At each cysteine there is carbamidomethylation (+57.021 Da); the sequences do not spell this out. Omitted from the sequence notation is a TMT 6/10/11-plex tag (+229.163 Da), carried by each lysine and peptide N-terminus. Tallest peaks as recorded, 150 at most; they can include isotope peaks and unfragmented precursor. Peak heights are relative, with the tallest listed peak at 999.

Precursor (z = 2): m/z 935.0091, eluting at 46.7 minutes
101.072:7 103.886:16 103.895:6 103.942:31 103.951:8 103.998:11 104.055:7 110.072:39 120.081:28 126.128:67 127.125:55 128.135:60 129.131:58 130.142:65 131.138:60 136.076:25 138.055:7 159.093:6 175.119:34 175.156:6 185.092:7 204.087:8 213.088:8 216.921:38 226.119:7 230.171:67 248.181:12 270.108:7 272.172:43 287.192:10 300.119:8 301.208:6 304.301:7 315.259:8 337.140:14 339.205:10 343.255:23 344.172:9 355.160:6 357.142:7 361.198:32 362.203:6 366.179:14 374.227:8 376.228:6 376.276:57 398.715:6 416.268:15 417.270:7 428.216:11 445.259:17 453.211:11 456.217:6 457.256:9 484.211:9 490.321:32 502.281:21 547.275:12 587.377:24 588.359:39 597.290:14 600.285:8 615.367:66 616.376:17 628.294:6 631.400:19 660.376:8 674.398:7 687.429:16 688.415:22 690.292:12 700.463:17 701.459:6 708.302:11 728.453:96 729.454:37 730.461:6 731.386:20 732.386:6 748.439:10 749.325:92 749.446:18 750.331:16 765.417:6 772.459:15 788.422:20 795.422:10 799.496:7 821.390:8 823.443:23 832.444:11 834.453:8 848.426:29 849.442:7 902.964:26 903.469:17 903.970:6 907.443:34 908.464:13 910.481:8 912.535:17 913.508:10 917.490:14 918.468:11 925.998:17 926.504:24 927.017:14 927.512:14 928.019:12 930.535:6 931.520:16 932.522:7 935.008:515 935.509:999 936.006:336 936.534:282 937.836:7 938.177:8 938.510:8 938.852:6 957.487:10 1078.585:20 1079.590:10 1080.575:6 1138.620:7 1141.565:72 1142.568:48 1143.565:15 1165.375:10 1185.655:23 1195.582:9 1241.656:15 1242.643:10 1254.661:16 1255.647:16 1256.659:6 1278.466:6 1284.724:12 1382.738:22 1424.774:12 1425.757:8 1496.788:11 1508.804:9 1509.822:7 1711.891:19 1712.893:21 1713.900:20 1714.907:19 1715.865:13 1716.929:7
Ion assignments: y1 +R (175.119), y2 +W (361.198), y5 +LQE (731.386), y7 +PE (957.487), y9 +PS (1141.565), y10 +L (1254.661), y12 +GL (1424.774), b1 +G (287.192), b2 +S (374.227), b3 +A (445.259), b4 +G (502.281), b5 +L (615.367), b6 +L (728.453), b8 +PS (912.535), b10 +PE (1138.620), b13 +LQE (1508.804), y2-NH3 (344.172), y4-H2O (600.285), p-H2O^2 (925.998), p-NH3^2 (926.504), p^2 (935.008), PELQE internal (597.290), Q immonium (101.072), W immonium (159.093), intact tag (230.171), tag reporter (126.128), tag reporter (127.125), tag reporter (128.135), tag reporter (129.131), tag reporter (130.142), tag reporter (131.138), y2+i (362.203), b5+i (616.376), b6+i (729.454), b6+2i (730.461), y5+i (732.386), p^2+i (935.509), p^2+2i (936.006), y9+i (1142.568), y9+2i (1143.565)
Possible sequences: {"GSAGLLPSPELQEWR": "near certain"}
Formula: C81[13C]4H134N21[15N]O25
Precursor mass error: +2.2 ppm
Bond coverage: 10 of 14
Order taken from the database: P7-S8, P9-E10, L11-E13

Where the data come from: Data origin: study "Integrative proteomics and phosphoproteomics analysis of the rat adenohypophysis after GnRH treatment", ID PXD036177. Sample from Rattus norvegicus. The protease here was trypsin. Spectra were recorded on Q Exactive HF using HCD fragmentation.